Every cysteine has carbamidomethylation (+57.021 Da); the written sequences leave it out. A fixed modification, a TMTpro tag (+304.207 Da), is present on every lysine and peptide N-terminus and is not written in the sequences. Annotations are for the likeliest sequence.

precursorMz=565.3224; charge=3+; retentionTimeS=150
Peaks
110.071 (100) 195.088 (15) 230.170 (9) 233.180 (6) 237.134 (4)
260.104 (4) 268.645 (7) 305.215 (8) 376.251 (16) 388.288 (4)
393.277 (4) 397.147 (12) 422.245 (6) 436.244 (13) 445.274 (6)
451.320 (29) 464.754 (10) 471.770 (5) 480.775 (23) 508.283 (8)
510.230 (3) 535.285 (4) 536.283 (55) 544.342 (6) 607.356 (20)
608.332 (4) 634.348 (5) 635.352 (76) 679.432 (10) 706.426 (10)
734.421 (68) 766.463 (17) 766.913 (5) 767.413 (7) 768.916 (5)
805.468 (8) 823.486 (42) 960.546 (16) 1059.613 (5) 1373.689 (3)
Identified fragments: y1 +K (451.320), y3 +DL (679.432), y4 +S (766.463), y5 +G (823.486), y6 +H (960.546), y6^2+ (480.775), y7 +V (1059.613), b1 +A (376.251), b2 +C (536.283), b3 +V (635.352), b4 +V (734.421), b5^2+ +H (436.244), b6^2+ +G (464.754), y5-H2O (805.468), y6-H2O^2+ (471.770), a2 (508.283), a3 (607.356), a4 (706.426), internal-HG (195.088), internal-VH (237.134), internal-CV (260.104), internal-HGSD (397.147), Imm-H (110.071), intact tag (305.215)
Sequences that fit:
* ACVVHGSDLK 99%
Mods: only the fixed ones
Theoretical neutral mass: 1692.9478 Da
Error: -1.4 ppm
Matched intensity: 87%
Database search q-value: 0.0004
Stretches of unproven order: D8-L9

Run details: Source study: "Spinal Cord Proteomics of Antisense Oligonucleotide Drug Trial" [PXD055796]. Material from Homo sapiens was analysed. Conditions of this sample: run type: fraction series; material: spinal cord tissue; extract: high-pH reversed-phase peptide fraction; fraction: 86. Proteolysis: trypsin. Mass spectrometer: Orbitrap Astral. Fragmentation method: HCD.